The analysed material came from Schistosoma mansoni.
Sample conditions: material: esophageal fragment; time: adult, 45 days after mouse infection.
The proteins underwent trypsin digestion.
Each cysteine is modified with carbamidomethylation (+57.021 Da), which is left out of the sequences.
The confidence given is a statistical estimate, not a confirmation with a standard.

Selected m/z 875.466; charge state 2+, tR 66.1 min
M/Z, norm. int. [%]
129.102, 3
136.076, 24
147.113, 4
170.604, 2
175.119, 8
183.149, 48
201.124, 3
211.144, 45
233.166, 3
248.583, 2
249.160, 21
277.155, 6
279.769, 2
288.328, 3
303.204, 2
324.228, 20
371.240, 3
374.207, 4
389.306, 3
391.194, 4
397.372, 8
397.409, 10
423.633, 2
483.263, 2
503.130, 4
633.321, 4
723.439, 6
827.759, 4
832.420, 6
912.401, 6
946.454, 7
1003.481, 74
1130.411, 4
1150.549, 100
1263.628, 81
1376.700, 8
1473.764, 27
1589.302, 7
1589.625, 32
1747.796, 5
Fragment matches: 136.076 immonium Y, 175.119 y1, 183.149 int LP-CO, 211.144 int LP, 249.160 a2, 277.155 b2, 324.228 int LPI, 374.207 b3, 391.194 y3, 633.321 y5, 832.420 y7, 946.454 y8, 1003.481 y9, 1150.549 y10, 1263.628 y11, 1473.764 y13
Suggested sequence: YLPILFGNAQIESER (confidence 0.99)
PTMs: none
From protein: TBC1 domain family member 23 (A0A3Q0KTG0)
Protein positions: 312-326
Protein's organism: Schistosoma mansoni
Stretches of unproven order: Y1-L2, A9-Q10, I11-E12, S13-E14